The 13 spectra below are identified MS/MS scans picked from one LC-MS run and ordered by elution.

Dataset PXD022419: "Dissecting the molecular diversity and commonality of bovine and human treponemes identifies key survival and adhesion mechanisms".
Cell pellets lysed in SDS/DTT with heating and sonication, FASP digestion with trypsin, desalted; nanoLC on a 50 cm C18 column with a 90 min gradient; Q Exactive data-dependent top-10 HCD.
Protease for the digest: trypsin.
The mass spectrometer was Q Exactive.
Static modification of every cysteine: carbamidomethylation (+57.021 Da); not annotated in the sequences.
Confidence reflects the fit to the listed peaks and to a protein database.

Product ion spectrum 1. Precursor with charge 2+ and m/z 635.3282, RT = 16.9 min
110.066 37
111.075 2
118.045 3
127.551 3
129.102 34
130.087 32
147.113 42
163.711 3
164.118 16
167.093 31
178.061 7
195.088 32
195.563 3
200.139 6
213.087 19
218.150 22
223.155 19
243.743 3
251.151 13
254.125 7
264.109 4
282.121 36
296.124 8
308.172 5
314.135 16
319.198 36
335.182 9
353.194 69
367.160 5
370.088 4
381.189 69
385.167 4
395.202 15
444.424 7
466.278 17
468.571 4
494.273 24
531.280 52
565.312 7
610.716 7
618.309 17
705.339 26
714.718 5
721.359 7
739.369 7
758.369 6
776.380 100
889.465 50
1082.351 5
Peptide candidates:
  VSGHIASSPDTAK [secure]
Molecular formula: C53H88N16O20 | Theoretical neutral mass: 1268.6361 Da | Precursor error: +4.5 ppm | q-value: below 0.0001 | Order not shown by the fragments: V1-H4, P9-D10
Ion assignments: [(776.38, "y_8"), (353.19, "a_4"), (381.19, "b_4"), (531.28, "y_5"), (889.47, "y_9"), (147.11, "y_1"), (319.20, "y_3"), (282.12, "internal-SGH"), (129.10, "y_1-18"), (195.09, "internal-GH"), (130.09, "y_1-17"), (167.09, "internal-GH-28"), (705.34, "y_7"), (494.27, "b_5"), (218.15, "y_2"), (213.09, "internal-PD"), (223.16, "internal-HI-28"), (618.31, "y_6"), (466.28, "a_5"), (314.14, "internal-PDT"), (395.20, "internal-SGHI"), (251.15, "internal-HI"), (296.12, "internal-PDT-18"), (565.31, "b_6"), (721.36, "b_8-18"), (739.37, "b_8"), (200.14, "y_2-18"), (758.37, "y_8-18"), (308.17, "internal-GHI"), (264.11, "internal-SGH-18")]

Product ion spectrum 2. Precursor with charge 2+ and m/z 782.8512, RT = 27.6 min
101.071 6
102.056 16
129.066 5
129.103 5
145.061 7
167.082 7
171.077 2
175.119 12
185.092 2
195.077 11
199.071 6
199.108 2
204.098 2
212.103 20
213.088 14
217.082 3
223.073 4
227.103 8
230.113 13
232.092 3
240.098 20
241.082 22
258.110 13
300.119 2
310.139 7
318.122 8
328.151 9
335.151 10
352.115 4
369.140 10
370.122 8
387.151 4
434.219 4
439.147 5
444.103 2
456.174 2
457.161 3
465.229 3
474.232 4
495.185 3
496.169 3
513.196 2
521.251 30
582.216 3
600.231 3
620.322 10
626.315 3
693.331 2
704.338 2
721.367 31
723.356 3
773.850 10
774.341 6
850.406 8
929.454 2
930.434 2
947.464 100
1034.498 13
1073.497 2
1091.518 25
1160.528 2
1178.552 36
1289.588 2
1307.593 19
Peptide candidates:
  QEESGSPETVSVCR [secure]
Molecular formula: C61H101N19O27S | Theoretical neutral mass: 1563.6835 Da | Precursor error: +2.8 ppm | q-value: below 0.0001 | Order not shown by the fragments: Q1-E2
Ion assignments: [(947.46, "y_8"), (1178.55, "y_11"), (721.37, "y_6"), (521.25, "y_4"), (1091.52, "y_10"), (241.08, "b_2-17"), (240.10, "b_2-18"), (1307.59, "y_12"), (102.06, "immonium E"), (230.11, "a_2"), (258.11, "b_2"), (1034.50, "y_9"), (175.12, "y_1"), (335.15, "y_2"), (620.32, "y_5"), (773.85, "parent-18^2"), (369.14, "b_3-18"), (328.15, "internal-PET"), (370.12, "b_3-17"), (227.10, "internal-PE"), (850.41, "y_7"), (318.12, "y_2-17"), (310.14, "internal-PET-18"), (167.08, "internal-SP-18"), (145.06, "internal-SG"), (199.07, "internal-ES-18"), (101.07, "a_1"), (774.34, "parent-17^2"), (474.23, "y_8^2"), (387.15, "b_3"), (434.22, "y_3"), (217.08, "internal-ES"), (600.23, "b_6-18"), (457.16, "b_4-17"), (232.09, "internal-SGS"), (465.23, "y_8-18^2"), (929.45, "y_8-18"), (199.11, "internal-PE-28"), (930.43, "y_8-17"), (1289.59, "y_12-18"), (704.34, "y_6-17"), (456.17, "b_4-18"), (185.09, "internal-SP"), (513.20, "b_5-18")]

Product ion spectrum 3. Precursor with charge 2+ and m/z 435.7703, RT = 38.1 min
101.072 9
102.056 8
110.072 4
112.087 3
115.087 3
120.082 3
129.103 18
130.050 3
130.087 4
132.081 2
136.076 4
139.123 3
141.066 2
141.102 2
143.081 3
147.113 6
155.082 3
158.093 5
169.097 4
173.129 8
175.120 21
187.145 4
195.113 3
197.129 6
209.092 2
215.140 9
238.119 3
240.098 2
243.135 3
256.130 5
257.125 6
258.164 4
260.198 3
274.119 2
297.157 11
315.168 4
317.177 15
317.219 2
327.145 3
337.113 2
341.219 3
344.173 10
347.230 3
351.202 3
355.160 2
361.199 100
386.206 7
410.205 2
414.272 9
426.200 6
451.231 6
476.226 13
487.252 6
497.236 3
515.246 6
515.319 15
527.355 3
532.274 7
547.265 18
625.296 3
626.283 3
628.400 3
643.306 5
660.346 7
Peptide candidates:
  EIIPASIK [probable]
Molecular formula: C40H71N9O12 | Theoretical neutral mass: 869.5222 Da | Precursor error: +4.4 ppm | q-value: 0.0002 | Order not shown by the fragments: E1-I2, P4-A5
Ion assignments: [(129.10, "y_1-18"), (515.32, "y_5"), (215.14, "a_2"), (102.06, "a_1"), (147.11, "y_1"), (258.16, "y_5^2"), (130.09, "y_1-17"), (628.40, "y_6"), (347.23, "y_3"), (243.14, "b_2"), (260.20, "y_2")]
Likely co-fragmented peptide: DKAAEQLADWR, charge 3, m/z 434.89; its peaks: y_1 175.12, b_3 315.17, y_2 361.20, b_4 386.21, y_3 476.23, b_5 515.25, y_4 547.27, b_6 643.31, y_5 660.35

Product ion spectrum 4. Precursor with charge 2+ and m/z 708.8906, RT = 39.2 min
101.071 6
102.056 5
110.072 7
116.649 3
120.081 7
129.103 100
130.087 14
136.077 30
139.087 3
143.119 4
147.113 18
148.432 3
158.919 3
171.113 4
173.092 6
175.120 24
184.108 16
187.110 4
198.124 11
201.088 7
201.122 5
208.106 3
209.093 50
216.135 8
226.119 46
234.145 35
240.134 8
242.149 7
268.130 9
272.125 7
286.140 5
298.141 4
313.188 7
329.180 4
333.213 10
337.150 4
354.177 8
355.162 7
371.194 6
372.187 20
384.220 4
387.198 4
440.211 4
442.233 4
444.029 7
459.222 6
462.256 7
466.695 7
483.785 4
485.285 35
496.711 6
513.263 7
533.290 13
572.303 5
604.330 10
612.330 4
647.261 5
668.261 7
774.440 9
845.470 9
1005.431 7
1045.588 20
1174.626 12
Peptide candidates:
  NKESIAGLAAEVSK [secure]
Molecular formula: C60H105N17O22 | Theoretical neutral mass: 1415.7620 Da | Precursor error: +3.3 ppm | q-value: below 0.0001 | Order not shown by the fragments: N1-K2, G7-L8
Ion assignments: [(129.10, "y_1-18"), (226.12, "b_2-17"), (234.15, "y_2"), (372.19, "b_3"), (1045.59, "y_11"), (147.11, "y_1"), (130.09, "y_1-17"), (533.29, "y_5"), (1174.63, "y_12"), (604.33, "y_6"), (333.21, "y_3"), (845.47, "y_9"), (774.44, "y_8"), (216.14, "y_2-18"), (354.18, "b_3-18"), (313.19, "internal-AGLA"), (462.26, "y_4"), (355.16, "b_3-17"), (242.15, "internal-IAG"), (272.13, "internal-AAE"), (459.22, "b_4"), (371.19, "internal-AAEV"), (572.30, "b_5"), (102.06, "immonium E"), (329.18, "internal-SIAG")]

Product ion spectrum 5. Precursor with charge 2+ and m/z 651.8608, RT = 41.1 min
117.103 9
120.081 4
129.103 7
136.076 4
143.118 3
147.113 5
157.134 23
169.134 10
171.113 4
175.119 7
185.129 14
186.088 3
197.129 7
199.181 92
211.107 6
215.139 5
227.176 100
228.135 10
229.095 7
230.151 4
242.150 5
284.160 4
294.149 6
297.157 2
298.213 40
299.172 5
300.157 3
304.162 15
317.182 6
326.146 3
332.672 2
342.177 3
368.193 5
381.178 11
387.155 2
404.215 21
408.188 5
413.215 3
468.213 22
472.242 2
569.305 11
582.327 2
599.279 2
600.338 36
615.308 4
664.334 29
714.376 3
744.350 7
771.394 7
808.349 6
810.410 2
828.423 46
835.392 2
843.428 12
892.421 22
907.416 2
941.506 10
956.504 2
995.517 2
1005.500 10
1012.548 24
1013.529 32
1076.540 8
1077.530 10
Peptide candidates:
  ILALGGNPVSSM(ox)K [secure]
Molecular formula: C56H99N15O18S | Theoretical neutral mass: 1301.7013 Da | Precursor error: +4.4 ppm | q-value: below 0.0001 | Order not shown by the fragments: G6-N7, P8-V9
Ion assignments: [(227.18, "b_2"), (199.18, "a_2"), (828.42, "y_9-64"), (298.21, "b_3"), (600.34, "y_6-64"), (664.33, "y_6"), (1012.55, "y_11-64"), (157.13, "internal-LA-28"), (468.21, "y_4"), (892.42, "y_9"), (404.22, "y_4-64"), (185.13, "internal-LA"), (381.18, "y_3"), (1005.50, "y_10"), (941.51, "y_10-64"), (169.13, "internal-PV-28"), (228.14, "internal-LGG"), (1076.54, "y_11"), (129.10, "y_1-18"), (197.13, "internal-PV"), (229.10, "internal-GGN"), (317.18, "y_3-64"), (294.15, "y_2"), (299.17, "internal-ALGG"), (147.11, "y_1"), (368.19, "internal-GNPV"), (242.15, "internal-ALG"), (230.15, "y_2-64"), (171.11, "internal-LG"), (284.16, "internal-PVS"), (143.12, "internal-LG-28"), (342.18, "internal-LGGN"), (714.38, "y_7-64"), (326.15, "internal-GGNP"), (835.39, "y_8"), (332.67, "y_6^2")]

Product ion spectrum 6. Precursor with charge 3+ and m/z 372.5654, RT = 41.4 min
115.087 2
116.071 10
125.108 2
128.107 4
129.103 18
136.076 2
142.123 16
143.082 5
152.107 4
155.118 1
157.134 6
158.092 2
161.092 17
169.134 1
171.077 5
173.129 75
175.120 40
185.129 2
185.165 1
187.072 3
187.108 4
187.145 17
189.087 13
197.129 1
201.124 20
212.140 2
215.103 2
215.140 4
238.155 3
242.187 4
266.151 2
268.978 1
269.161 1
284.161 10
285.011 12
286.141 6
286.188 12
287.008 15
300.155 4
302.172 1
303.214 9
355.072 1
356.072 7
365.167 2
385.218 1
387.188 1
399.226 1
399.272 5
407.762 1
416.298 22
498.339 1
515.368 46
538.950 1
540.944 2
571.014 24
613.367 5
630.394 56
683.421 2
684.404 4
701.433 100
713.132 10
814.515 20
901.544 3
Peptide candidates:
  ITSLADVIKR [secure]
Molecular formula: C49H90N14O15 | Theoretical neutral mass: 1114.6710 Da | Precursor error: +3.0 ppm | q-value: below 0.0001 | Order not shown by the fragments: I1-T2
Ion assignments: [(701.43, "y_6"), (173.13, "internal-SL-28"), (630.39, "y_5"), (515.37, "y_4"), (175.12, "y_1"), (416.30, "y_3"), (814.52, "y_7"), (201.12, "internal-SL"), (187.15, "a_2"), (161.09, "internal-TS-28"), (189.09, "internal-TS"), (286.19, "y_2-17"), (284.16, "b_3-18"), (303.21, "y_2"), (286.14, "internal-ADV"), (157.13, "internal-LA-28"), (171.08, "internal-TS-18"), (399.27, "y_3-17"), (613.37, "y_5-17"), (242.19, "internal-IK"), (684.40, "y_6-17"), (215.14, "b_2"), (187.11, "internal-DV-28"), (300.16, "internal-LAD"), (901.54, "y_8"), (187.07, "internal-AD"), (158.09, "y_1-17"), (185.13, "internal-LA"), (683.42, "y_6-18"), (215.10, "internal-DV"), (302.17, "b_3"), (197.13, "b_2-18"), (387.19, "internal-SLAD"), (399.23, "internal-LADV"), (407.76, "y_7^2"), (498.34, "y_4-17")]

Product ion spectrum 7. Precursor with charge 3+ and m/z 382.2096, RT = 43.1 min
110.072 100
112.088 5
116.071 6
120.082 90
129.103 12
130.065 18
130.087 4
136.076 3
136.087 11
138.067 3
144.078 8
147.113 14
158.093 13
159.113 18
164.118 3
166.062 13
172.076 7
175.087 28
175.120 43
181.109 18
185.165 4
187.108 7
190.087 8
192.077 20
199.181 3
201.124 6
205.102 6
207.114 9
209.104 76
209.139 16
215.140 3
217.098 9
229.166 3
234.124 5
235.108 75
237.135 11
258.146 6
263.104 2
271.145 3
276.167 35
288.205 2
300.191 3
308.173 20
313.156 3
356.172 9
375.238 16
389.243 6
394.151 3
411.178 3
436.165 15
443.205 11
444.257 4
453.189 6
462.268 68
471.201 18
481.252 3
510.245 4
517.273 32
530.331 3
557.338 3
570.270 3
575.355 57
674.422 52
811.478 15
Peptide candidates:
  DFAHVISVTR [secure]
Molecular formula: C51H81N15O15 | Theoretical neutral mass: 1143.6037 Da | Precursor error: +2.9 ppm | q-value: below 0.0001 | Order not shown by the fragments: D1-F2
Ion assignments: [(110.07, "immonium H"), (120.08, "immonium F"), (209.10, "internal-AH"), (235.11, "a_2"), (462.27, "y_4"), (575.36, "y_5"), (674.42, "y_6"), (175.12, "y_1"), (276.17, "y_2"), (308.17, "internal-AHV"), (471.20, "b_4"), (181.11, "internal-AH-28"), (159.11, "internal-SV-28"), (375.24, "y_3"), (209.14, "internal-HV-28"), (811.48, "y_7"), (158.09, "y_1-17"), (237.14, "internal-HV"), (443.21, "a_4"), (356.17, "internal-FAH"), (187.11, "internal-SV"), (453.19, "b_4-18"), (201.12, "internal-IS"), (112.09, "immonium R-17"), (444.26, "y_4-18"), (557.34, "y_5-18"), (300.19, "internal-VIS"), (570.27, "b_5"), (263.10, "b_2")]

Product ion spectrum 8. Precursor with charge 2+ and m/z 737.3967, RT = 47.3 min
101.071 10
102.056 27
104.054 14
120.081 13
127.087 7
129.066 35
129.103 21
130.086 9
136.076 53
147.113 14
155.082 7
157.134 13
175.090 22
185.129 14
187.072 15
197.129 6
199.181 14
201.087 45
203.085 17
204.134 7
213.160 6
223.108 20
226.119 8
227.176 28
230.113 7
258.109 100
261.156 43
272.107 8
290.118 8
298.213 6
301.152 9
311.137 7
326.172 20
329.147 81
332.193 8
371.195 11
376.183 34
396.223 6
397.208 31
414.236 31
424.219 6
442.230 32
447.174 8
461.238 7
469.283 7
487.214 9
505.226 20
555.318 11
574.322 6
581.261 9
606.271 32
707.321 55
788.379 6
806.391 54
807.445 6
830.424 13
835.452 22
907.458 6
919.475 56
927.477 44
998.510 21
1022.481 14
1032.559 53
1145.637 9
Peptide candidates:
  AGEAIIIVTTEDGGK [secure]
Molecular formula: C63H108N16O24 | Theoretical neutral mass: 1472.7722 Da | Precursor error: +4.5 ppm | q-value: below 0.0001 | Order not shown by the fragments: A1-G2
Ion assignments: [(258.11, "b_3"), (329.15, "b_4"), (919.48, "y_9"), (707.32, "y_7"), (806.39, "y_8"), (1032.56, "y_10"), (201.09, "internal-EA"), (261.16, "y_3"), (129.07, "b_2"), (376.18, "y_4"), (606.27, "y_6"), (442.23, "b_5"), (414.24, "a_5"), (227.18, "internal-II"), (102.06, "immonium E"), (129.10, "y_1-18"), (505.23, "y_5"), (187.07, "internal-GE"), (199.18, "internal-II-28"), (147.11, "y_1"), (185.13, "internal-AI"), (157.13, "internal-AI-28"), (555.32, "b_6"), (371.20, "internal-GEAI"), (101.07, "a_2"), (301.15, "a_4"), (130.09, "y_1-17"), (1145.64, "y_11"), (487.21, "y_5-18"), (447.17, "internal-TTED"), (230.11, "a_3"), (311.14, "b_4-18"), (204.13, "y_2"), (213.16, "internal-IV"), (424.22, "b_5-18"), (788.38, "y_8-18"), (298.21, "internal-AII")]
Likely co-fragmented peptide: MASYDGFELENAK, charge 2, m/z 737.83; its peaks: b_2 203.09, b_3 290.12, y_3 332.19, y_4 461.24, y_5 574.32, y_8 907.46, y_9 1022.48

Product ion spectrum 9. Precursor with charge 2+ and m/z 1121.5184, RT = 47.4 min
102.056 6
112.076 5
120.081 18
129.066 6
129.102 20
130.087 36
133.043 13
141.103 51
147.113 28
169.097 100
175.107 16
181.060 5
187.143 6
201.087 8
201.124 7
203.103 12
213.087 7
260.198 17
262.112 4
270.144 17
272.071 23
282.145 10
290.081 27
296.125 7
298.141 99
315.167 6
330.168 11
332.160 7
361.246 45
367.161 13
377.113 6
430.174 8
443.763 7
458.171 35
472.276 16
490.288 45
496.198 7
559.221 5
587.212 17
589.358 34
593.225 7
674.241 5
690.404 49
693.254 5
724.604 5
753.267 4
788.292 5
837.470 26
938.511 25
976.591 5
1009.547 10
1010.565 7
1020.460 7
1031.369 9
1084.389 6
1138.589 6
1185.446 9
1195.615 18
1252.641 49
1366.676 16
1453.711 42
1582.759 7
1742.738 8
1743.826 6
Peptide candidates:
  TTPAECESNGGEATFTVETLK [secure]
Molecular formula: C93H148N24O38S | Theoretical neutral mass: 2241.0107 Da | Precursor error: +5.1 ppm | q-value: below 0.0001 | Order not shown by the fragments: P3-C6
Ion assignments: [(169.10, "internal-PA"), (298.14, "internal-PAE"), (141.10, "internal-PA-28"), (690.40, "y_6"), (1252.64, "y_12"), (490.29, "y_4"), (361.25, "y_3"), (1453.71, "y_14"), (130.09, "y_1-17"), (458.17, "internal-PAEC"), (589.36, "y_5"), (147.11, "y_1"), (290.08, "internal-EC"), (837.47, "y_7"), (938.51, "y_8"), (272.07, "internal-EC-18"), (129.10, "y_1-18"), (120.08, "immonium F"), (1195.62, "y_11"), (260.20, "y_2"), (270.14, "internal-TPA"), (587.21, "internal-PAECE"), (472.28, "y_4-18"), (1366.68, "y_13"), (175.11, "a_2"), (133.04, "immonium C(cam)"), (203.10, "b_2"), (330.17, "internal-TVE"), (1009.55, "y_9"), (282.15, "b_3-18"), (201.09, "internal-AE"), (1582.76, "y_15"), (1020.46, "y_19^2"), (201.12, "internal-TV"), (102.06, "immonium E"), (377.11, "internal-CES"), (1138.59, "y_10"), (674.24, "internal-PAECES")]

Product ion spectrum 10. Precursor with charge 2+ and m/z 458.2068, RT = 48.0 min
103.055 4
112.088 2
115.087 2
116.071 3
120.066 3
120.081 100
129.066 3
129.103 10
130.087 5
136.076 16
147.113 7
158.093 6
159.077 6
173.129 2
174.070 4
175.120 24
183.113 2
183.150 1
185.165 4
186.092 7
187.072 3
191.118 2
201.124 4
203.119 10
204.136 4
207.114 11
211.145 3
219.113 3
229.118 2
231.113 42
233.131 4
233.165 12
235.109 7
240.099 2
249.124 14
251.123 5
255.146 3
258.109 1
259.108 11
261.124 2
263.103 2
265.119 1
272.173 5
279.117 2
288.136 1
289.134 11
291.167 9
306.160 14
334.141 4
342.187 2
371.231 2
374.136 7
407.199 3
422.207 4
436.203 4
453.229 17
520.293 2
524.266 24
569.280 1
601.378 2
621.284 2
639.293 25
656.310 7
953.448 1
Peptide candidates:
  EFDAFMR [secure]
Molecular formula: C41H58N10O12S | Theoretical neutral mass: 914.3956 Da | Precursor error: +3.7 ppm | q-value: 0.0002 | Order not shown by the fragments: E1-F2
Ion assignments: [(120.08, "immonium F"), (639.29, "y_5"), (524.27, "y_4"), (175.12, "y_1"), (453.23, "y_3"), (306.16, "y_2"), (249.12, "a_2"), (259.11, "b_2-18"), (289.13, "y_2-17"), (235.11, "internal-FD-28"), (374.14, "b_3-18"), (158.09, "y_1-17"), (159.08, "internal-DA-28"), (251.12, "internal-FM-28"), (334.14, "internal-FDA"), (436.20, "y_3-17"), (187.07, "internal-DA"), (219.11, "internal-AF"), (279.12, "internal-FM"), (191.12, "internal-AF-28"), (263.10, "internal-FD"), (112.09, "immonium R-17"), (621.28, "y_5-18")]
Likely co-fragmented peptide: FISFMSGK, charge 2, m/z 458.73; its peaks: y_1 147.11, y_2 204.14, y_3 291.17, y_4 422.21, y_5 569.28, y_6 656.31

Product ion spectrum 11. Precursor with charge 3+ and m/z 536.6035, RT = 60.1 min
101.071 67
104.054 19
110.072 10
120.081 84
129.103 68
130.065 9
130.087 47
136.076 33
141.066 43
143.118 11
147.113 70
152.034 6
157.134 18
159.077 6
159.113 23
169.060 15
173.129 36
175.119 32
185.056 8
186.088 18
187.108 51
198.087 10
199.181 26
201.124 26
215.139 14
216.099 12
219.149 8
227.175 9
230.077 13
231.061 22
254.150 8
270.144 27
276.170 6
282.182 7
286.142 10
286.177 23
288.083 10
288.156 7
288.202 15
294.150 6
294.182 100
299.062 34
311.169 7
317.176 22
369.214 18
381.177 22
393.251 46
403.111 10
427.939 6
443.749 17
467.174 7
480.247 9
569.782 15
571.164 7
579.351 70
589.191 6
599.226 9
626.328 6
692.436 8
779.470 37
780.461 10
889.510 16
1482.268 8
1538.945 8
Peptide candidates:
  ANDDDGIQSISVVFK [secure]
Molecular formula: C69H110N18O26 | Theoretical neutral mass: 1606.7839 Da | Precursor error: +3.0 ppm | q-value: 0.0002 | Order not shown by the fragments: A1-N2, D3-Q8, S11-V12
Ion assignments: [(294.18, "y_2"), (120.08, "immonium F"), (147.11, "y_1"), (579.35, "y_5"), (129.10, "y_1-18"), (101.07, "immonium Q"), (130.09, "y_1-17"), (393.25, "y_3"), (779.47, "y_7"), (270.14, "internal-SIS-18"), (286.18, "internal-SVV"), (186.09, "b_2"), (889.51, "y_8-18"), (169.06, "b_2-17"), (288.08, "internal-DDG"), (403.11, "internal-DDDG"), (286.14, "internal-DGI"), (692.44, "y_6"), (571.16, "b_6-17"), (288.16, "internal-SIS"), (276.17, "y_2-18")]

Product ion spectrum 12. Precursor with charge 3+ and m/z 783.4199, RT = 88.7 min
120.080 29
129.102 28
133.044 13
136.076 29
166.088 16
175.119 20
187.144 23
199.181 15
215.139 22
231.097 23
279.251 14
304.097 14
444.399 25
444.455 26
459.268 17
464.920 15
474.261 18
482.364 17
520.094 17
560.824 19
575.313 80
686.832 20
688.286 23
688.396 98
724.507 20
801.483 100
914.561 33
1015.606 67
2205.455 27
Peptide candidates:
  VSM(ox)DTDKIAENITILLTEIGR [probable]
Molecular formula: C100H174N26O36S | Theoretical neutral mass: 2347.2305 Da | Precursor error: +3.1 ppm | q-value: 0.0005 | Order not shown by the fragments: V1-I12, E18-G20
Ion assignments: [(801.48, "y_7"), (688.40, "y_6"), (575.31, "y_5"), (1015.61, "y_9"), (914.56, "y_8"), (231.10, "internal-TE"), (187.14, "internal-IT-28"), (215.14, "internal-IT"), (175.12, "y_1"), (474.26, "y_4")]

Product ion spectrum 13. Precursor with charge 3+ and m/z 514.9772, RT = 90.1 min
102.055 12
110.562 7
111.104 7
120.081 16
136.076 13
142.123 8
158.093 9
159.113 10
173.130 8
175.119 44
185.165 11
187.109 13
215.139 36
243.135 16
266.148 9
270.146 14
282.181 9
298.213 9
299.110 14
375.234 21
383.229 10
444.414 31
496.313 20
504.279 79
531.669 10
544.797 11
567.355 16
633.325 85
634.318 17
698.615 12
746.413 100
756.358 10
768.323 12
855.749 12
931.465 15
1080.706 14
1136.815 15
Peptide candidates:
  ITSVLLAVLEESLR [probable]
Molecular formula: C69H123N17O22 | Theoretical neutral mass: 1541.9029 Da | Precursor error: +4.5 ppm | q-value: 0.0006 | Order not shown by the fragments: I1-T2, S3-V8, S12-L13
Ion assignments: [(746.41, "y_6"), (633.33, "y_5"), (504.28, "y_4"), (175.12, "y_1"), (215.14, "b_2"), (375.23, "y_3"), (496.31, "b_5-18"), (243.14, "internal-LE"), (187.11, "internal-SV"), (102.06, "immonium E"), (159.11, "internal-SV-28"), (383.23, "b_4-18"), (158.09, "y_1-17"), (298.21, "internal-LLA")]